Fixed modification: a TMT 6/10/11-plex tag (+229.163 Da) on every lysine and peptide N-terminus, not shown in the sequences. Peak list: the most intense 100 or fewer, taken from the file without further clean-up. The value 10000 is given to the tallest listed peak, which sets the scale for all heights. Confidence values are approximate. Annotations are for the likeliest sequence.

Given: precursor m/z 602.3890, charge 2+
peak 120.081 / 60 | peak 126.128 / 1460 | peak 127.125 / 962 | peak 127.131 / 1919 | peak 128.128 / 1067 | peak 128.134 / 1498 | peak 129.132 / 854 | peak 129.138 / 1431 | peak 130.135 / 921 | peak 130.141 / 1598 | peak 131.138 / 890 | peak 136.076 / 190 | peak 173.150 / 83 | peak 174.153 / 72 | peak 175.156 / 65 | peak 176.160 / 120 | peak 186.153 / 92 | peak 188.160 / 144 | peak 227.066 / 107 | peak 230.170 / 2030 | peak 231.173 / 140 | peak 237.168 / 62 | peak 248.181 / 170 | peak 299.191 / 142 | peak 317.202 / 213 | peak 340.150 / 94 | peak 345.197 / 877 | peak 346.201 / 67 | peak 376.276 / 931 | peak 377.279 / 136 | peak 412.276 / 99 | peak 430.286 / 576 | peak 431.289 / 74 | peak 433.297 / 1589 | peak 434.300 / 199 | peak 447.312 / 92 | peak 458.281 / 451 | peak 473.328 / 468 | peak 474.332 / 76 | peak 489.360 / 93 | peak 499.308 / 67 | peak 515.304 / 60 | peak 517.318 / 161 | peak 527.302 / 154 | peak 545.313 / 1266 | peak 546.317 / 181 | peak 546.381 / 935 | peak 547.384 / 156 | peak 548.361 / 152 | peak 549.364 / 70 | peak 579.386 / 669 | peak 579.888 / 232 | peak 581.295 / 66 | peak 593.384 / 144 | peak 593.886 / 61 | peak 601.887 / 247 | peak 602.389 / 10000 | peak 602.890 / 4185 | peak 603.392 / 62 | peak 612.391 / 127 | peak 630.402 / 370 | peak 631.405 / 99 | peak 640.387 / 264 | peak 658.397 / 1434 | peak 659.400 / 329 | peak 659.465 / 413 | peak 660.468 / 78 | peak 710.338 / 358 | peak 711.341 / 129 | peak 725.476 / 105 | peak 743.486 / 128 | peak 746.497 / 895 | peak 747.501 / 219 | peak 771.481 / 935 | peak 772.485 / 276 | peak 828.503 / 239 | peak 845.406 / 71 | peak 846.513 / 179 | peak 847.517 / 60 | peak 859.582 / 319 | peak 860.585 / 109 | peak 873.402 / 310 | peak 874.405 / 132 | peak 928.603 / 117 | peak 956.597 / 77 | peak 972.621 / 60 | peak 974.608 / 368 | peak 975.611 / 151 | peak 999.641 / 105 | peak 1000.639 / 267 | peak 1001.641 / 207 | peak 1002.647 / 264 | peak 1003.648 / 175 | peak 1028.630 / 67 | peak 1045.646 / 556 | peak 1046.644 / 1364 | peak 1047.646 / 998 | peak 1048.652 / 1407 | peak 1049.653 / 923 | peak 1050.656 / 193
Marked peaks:
y1 +K	376.276
y2 +G	433.297
y3 +I	546.381
y4 +I	659.465
b1 +S	317.202
b2 +I	430.286
b3 +D	545.313
b4 +I	658.397
b5 +I	771.481
b6 +G	828.503
b2-18	412.276
b3-18	527.302
b4-18	640.387
a3	517.318
a4	630.402
a5	743.486
parent-18^2+	593.384
parent^2+	602.389
tag ion	230.170
reporter ion	126.128
reporter ion	127.125
reporter ion	127.131
reporter ion	128.128
reporter ion	128.134
reporter ion	129.132
reporter ion	129.138
reporter ion	130.135
reporter ion	130.141
reporter ion	131.138
tag ion M+1	231.173
y1 M+1	377.279
b2 M+1	431.289
y2 M+1	434.300
b3 M+1	546.317
y3 M+1	547.384
parent-18^2+ M+1	593.886
parent^2+ M+1	602.890
parent^2+ M+2	603.392
a4 M+1	631.405
b4 M+1	659.400
y4 M+1	660.468
b5 M+1	772.485
Proposed peptide: SIDIIGK
ID confidence: highly likely
Next best: none
Modified residues: only the fixed ones
Bond coverage: 6 of 6
Source protein: Putative dual specificity tyrosine-phosphorylation-regulated kinase 3 homolog (Dyrk3, P83102)
Protein positions: 805-811
Order not fixed by the main ion series: none

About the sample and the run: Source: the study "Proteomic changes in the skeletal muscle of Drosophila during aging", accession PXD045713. The specimen is from Drosophila melanogaster. The study asks how the skeletal muscle proteome of Drosophila changes with age, as part of work on the ubiquitin-conjugating enzyme UBE2D/eff in proteostasis. Thoraces from young (1-week) and old (8-week) male w1118 flies (5 biological replicates each) were TMT-labelled, pooled and fractionated, so every run holds all samples. The sample: run type: fraction series; strain: w1118; material: thorax (skeletal muscle), male; mixed conditions: age 1 week and 8 weeks; fraction: 12. Enzymatic digestion was performed using trypsin. Spectra were acquired by HCD fragmentation; the instrument was Orbitrap Fusion.